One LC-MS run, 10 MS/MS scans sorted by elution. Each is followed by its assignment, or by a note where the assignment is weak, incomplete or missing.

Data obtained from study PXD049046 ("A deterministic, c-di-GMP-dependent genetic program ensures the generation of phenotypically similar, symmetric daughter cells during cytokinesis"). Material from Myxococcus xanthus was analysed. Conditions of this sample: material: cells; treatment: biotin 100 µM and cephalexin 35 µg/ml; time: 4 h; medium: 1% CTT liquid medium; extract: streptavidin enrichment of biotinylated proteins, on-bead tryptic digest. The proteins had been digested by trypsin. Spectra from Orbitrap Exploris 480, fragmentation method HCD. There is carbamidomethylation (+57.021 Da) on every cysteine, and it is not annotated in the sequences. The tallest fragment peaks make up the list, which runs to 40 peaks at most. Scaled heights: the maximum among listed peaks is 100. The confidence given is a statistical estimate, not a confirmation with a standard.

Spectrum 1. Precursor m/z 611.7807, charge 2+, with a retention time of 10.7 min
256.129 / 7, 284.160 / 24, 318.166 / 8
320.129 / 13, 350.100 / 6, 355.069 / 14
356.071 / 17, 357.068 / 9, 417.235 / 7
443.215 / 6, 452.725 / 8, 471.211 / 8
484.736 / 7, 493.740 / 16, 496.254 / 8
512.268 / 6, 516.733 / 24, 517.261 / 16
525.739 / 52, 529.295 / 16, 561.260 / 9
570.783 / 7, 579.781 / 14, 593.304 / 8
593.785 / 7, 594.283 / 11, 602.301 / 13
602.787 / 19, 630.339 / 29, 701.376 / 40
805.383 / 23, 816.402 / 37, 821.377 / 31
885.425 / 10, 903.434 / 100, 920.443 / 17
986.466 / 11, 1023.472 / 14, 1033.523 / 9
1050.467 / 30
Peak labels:
529.295	y2+
630.339	y3+
701.376	y4+
816.402	y5+
903.434	y6+
1050.467	y7+
525.739	y7++
561.260	y8++
320.129	b3+
512.268	y2-NH3+
885.425	y6-H2O+
443.215	y6-H2O++
986.466	y7-CH4SO+
493.740	y7-CH4SO++
516.733	y7-H2O++
256.129	b3-CH4SO+
579.781	p-CH4SO++
350.100	int(M[Oxidation]SD)
Potential peptides:
#1 TAM[Oxidation]SDATK[Biotin]R 0.90
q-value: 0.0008; Order taken from the database: K8-R9

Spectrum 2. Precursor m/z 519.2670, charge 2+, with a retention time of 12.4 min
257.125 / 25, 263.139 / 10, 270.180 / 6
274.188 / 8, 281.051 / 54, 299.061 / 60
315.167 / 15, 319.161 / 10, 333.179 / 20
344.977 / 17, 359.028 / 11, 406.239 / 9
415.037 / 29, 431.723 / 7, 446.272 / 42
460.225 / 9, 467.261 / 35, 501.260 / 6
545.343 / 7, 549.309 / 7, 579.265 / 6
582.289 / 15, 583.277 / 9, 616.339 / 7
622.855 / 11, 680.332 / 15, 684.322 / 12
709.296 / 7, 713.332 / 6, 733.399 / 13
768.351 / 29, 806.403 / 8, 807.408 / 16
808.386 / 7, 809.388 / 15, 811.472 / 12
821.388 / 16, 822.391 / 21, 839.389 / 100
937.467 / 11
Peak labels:
257.125	y2+
467.261	y4+
582.289	y5+
768.351	y7+
839.389	y8+
270.180	b3+
Potential peptides:
#1 VVAGEDPITH 0.99
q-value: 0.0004; Order taken from the database: G4-E5, P7-I8, T9-H10

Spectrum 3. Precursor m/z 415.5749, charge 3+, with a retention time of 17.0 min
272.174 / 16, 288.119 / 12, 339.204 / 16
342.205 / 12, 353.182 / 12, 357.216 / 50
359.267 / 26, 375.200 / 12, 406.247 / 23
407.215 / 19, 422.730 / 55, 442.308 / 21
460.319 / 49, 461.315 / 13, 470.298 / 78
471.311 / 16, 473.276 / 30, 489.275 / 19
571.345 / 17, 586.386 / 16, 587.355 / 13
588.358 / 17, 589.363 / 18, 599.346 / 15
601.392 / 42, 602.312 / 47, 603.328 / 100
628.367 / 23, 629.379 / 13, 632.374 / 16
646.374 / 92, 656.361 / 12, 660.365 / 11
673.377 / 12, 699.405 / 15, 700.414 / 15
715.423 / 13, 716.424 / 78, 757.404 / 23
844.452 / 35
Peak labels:
359.267	y3+
460.319	y4+
589.363	y5+
646.374	y6+
357.216	b3+
470.298	b4+
599.346	b5+
656.361	b6+
442.308	y4-H2O+
571.345	y5-H2O+
628.367	y6-H2O+
757.404	y7-H2O+
339.204	b3-H2O+
288.119	int(GET)
342.205	int(VEL)
Potential peptides:
#1 KVELEGETIVK 0.99
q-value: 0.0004; Protein's organism: Myxococcus xanthus; Order taken from the database: K1-E3, I9-K11

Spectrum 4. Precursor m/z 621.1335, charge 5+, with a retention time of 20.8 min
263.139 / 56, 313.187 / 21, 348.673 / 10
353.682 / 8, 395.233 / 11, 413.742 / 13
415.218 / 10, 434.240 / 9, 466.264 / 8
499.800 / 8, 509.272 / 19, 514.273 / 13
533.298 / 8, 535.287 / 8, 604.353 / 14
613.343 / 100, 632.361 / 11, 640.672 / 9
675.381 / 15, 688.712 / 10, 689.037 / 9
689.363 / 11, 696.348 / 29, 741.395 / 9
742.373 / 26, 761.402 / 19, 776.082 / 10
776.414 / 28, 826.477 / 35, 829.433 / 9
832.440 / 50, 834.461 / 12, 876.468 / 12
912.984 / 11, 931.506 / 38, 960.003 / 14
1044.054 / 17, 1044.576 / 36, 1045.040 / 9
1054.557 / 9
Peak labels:
263.139	y2+
960.003	y18++
1044.054	y20++
776.082	y23+++
533.298	b6+
604.353	b7+
675.381	b8+
776.414	y23+++ isotope
Potential peptides:
#1 VAAPPPAATPAAPAPAAEKPVEKPGHQVTSPF 0.60
#2 another sequence or form 0.40

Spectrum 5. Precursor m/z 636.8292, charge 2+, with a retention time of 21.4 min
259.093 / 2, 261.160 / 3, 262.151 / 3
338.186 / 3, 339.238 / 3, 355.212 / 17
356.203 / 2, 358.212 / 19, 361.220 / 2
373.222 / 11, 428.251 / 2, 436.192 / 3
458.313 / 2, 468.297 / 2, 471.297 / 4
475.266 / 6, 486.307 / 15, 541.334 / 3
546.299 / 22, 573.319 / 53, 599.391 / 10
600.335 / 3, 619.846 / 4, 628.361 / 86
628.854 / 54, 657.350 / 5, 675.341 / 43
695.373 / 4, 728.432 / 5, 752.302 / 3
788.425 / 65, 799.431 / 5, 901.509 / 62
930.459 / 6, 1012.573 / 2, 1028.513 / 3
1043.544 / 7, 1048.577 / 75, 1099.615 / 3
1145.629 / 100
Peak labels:
600.335	y5+
657.350	y6+
1028.513	y9+
930.459	b8+
1043.544	b9+
Potential peptides:
#1 LMEELGKEIPN 0.60
#2 another sequence or form 0.40

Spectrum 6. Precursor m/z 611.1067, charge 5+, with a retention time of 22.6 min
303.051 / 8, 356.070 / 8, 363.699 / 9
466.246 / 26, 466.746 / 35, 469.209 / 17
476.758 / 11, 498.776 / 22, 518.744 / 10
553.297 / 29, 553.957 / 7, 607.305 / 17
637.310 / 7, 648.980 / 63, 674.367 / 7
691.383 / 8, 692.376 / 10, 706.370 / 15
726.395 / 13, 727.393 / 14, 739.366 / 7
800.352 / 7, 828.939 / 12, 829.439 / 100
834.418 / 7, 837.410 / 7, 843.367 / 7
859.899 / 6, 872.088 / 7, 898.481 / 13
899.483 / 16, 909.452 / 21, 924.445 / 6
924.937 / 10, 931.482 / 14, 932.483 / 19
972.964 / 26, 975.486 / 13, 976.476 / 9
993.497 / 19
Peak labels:
691.383	y7+
909.452	y9+
837.410	y16++
924.445	y18++
972.964	y19++
648.980	y19+++
872.088	y26+++
692.376	b7+
993.497	b10+
674.367	b7-H2O+
975.486	b10-H2O+
607.305	p-H2O^5
Potential peptides:
#1 VLSHPASVDSIPSSAGREDHVSMGMTAALK as its M+1 isotope 0.90
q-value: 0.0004; Protein's organism: Myxococcus xanthus; Order taken from the database: V1-H4, P5-S7, V8-S10, A15-V21, S22-M23, G24-K30

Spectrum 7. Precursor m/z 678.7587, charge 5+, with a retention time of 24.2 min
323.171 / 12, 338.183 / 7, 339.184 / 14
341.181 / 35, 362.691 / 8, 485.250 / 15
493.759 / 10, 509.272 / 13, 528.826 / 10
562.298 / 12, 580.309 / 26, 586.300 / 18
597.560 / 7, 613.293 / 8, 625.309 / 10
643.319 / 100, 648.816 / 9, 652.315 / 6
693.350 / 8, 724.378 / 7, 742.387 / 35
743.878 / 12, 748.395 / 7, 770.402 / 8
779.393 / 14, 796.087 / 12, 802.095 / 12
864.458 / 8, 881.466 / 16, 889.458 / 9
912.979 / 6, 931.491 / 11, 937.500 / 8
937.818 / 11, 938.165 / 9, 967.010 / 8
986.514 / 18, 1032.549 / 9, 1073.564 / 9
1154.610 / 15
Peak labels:
338.183	y2+
485.250	y3+
586.300	y4+
643.319	y5+
742.387	y6+
889.458	y7+
986.514	y8+
493.759	y8++
1073.564	y19++
881.466	y24+++
937.500	y26+++
341.181	b4+
509.272	b6+
580.309	b7+
748.395	b9+
802.095	b25+++
625.309	y5-H2O+
724.378	y6-H2O+
362.691	y6-H2O++
323.171	b4-H2O+
562.298	b7-H2O+
Potential peptides:
#1 PAATPAAPAPAAEKPVEKPGHQVTSPFVGTFYR 0.90
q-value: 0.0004; Protein's organism: Myxococcus xanthus; Order taken from the database: P1-T4, P5-A6, P8-A9, P10-K14, P15-S25, Y32-R33

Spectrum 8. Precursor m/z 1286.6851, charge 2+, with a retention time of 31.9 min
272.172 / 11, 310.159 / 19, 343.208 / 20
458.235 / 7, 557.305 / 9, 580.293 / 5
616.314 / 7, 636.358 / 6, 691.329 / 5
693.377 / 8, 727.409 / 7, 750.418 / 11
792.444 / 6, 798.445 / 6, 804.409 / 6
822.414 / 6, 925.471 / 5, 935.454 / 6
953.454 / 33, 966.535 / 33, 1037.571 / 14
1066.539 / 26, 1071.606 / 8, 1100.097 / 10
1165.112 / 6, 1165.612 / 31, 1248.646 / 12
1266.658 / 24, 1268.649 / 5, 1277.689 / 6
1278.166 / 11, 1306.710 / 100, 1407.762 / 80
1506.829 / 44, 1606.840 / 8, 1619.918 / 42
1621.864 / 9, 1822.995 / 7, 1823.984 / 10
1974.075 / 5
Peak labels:
272.172	y2+
343.208	y3+
458.235	y4+
557.305	y5+
727.409	y7+
798.445	y8+
966.535	y10+
1037.571	y11+
1306.710	y14+
1407.762	y15+
1506.829	y16+
1619.918	y17+
1974.075	y18+
1100.097	y21++
953.454	b7+
1066.539	b8+
1165.612	b9+
1266.658	b10+
1606.840	b14+
935.454	b7-H2O+
1248.646	b10-H2O+
1277.689	p-H2O++
1278.166	p-NH3++
580.293	int(GPAK[Biotin])
Potential peptides:
#1 LMEGPAK[Biotin]LVTPTAAPAAAVVDAPR 0.85
#2 another sequence or form 0.15
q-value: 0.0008; Protein's organism: Myxococcus xanthus; Order taken from the database: L1-E3, G4-A6, P11-A13, P15-A16, A18-V19, P23-R24

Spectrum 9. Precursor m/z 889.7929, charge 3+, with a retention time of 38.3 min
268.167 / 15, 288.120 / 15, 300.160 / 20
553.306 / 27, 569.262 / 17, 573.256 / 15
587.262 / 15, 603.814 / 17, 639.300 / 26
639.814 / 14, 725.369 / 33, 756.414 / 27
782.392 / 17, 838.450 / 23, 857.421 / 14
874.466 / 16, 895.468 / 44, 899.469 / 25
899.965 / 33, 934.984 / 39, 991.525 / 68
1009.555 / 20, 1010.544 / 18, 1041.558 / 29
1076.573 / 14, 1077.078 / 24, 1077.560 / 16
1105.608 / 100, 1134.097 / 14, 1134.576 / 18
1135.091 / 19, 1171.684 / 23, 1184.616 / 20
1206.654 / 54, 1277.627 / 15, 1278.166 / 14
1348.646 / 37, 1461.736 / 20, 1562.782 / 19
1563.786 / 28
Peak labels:
725.369	y7+
838.450	y8+
895.468	y9+
1105.608	y11+
553.306	y11++
1206.654	y12+
899.469	y19++
934.984	y20++
991.525	y21++
1076.573	y23++
1134.097	y24++
1184.616	y25++
1277.627	y27++
300.160	b3+
587.262	b6+
1348.646	b15+
1461.736	b16+
1562.782	b17+
569.262	b6-H2O+
268.167	int(PLG)
288.120	int(GET)
899.965	y19++ isotope
1077.078	y23++ isotope
1563.786	b17+ isotope
Potential peptides:
#1 LGETDAVIAGGAEAAITPLGLGGFSVMK, carrying a sodium ion in place of a proton (+21.982 Da) at an undetermined site 0.90

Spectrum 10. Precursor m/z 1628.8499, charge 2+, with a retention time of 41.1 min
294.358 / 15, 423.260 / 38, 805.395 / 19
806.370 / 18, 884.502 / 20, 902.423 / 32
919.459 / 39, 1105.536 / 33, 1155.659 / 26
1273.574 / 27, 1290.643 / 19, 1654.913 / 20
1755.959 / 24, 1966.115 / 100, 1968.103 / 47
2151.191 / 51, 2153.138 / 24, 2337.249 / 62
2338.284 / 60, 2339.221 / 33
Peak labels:
423.260	y4+
884.502	y9+
1155.659	y12+
1654.913	y17+
1755.959	y18+
1966.115	y20+
2151.191	y22+
2337.249	y23+
806.370	b8+
919.459	b9+
1105.536	b10+
902.423	b9-NH3+
1273.574	b12-NH3+
Potential peptides:
#1 GAIGTYENIWGQPLTSDIAITGIGVHPAPPLP as its M+1 isotope 0.75
#2 GAIGTYENIWGQ[Deamidated]PLTSDIAITGIGVHPAPPLP 0.10
Protein's organism: Myxococcus xanthus